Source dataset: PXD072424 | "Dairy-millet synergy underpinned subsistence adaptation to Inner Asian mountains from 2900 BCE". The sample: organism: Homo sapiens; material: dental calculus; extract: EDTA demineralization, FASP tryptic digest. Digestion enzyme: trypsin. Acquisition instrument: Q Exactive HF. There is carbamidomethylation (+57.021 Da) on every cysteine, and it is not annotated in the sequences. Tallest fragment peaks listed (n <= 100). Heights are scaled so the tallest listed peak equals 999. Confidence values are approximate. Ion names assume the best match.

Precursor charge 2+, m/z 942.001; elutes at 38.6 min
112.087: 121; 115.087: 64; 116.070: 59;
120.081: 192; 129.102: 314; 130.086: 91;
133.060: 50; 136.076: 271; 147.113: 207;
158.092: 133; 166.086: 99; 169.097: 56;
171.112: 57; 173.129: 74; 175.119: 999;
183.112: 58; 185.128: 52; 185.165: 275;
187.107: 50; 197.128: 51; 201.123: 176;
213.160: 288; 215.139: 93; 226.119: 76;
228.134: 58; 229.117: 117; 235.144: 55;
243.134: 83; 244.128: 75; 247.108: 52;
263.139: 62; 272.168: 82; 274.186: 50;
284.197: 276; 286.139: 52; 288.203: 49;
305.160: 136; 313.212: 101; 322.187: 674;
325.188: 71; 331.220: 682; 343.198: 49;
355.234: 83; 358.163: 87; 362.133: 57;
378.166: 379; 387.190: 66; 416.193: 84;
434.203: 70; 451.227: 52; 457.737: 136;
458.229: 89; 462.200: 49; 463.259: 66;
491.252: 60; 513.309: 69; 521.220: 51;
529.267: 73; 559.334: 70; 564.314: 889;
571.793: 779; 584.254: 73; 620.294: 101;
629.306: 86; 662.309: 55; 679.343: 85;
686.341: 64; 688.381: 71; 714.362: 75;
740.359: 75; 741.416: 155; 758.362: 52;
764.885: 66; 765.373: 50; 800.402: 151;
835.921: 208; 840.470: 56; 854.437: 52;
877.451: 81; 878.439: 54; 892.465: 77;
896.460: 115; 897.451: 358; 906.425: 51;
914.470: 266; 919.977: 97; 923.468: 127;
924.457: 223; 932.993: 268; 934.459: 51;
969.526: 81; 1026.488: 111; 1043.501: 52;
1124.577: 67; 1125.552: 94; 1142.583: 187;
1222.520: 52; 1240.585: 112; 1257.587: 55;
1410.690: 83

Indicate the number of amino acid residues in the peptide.
The peptide is 17 residues long.

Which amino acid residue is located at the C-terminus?
Arginine (R)

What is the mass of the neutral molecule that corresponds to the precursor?
Neutral mass: 1881.987 Da; formula: (m/z − 1.00728) × 2.

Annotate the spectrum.
mz,ion
175.119,y1 +R
331.220,y2 +R
559.334,y4 +LD
688.381,y5 +E
914.470,y7 +PE
1043.501,y8 +E
1142.583,y9 +V
571.793,y9²⁺
629.306,y10²⁺ +D
714.362,y12²⁺ +GL
764.885,y13²⁺ +T
800.402,y14²⁺ +A
835.921,y15²⁺ +A
892.465,y16²⁺ +I
213.160,b2 +VI
284.197,b3 +A
355.234,b4 +A
513.309,b6 +TG
741.416,b8 +LD
969.526,b10 +VE
158.092,y1-NH3
313.212,y2-H2O
896.460,y7-H2O
897.451,y7-NH3
1026.488,y8-NH3
1124.577,y9-H2O
1125.552,y9-NH3
1240.585,y10-NH3
1410.690,y12-NH3
185.165,a2
932.993,precursor-H2O²⁺
171.112,internal-GL
185.128,internal-IA
201.123,internal-LD-CO
215.139,internal-EL-CO
226.119,internal-AAT-H2O
229.117,internal-LD
243.134,internal-EL
244.128,internal-AAT
286.139,internal-GLD
343.198,internal-ATGL
358.163,internal-ELD
387.190,internal-TGLD
584.254,internal-PEELD
740.359,internal-PEELDR
112.087,imm. R-NH3

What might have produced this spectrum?
VIAATGLDVEPEELDRR 0.99

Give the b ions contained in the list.
b2, b3, b4, b6, b8 and b10.

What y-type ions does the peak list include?
y1, y2, y4, y5, y7, y8, y9, y10, y12, y13, y14, y15 and y16.

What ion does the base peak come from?
The signal at m/z 175.119 corresponds to y1, namely the last residue (R), charge 1+.

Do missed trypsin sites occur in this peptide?
1 missed, following R16.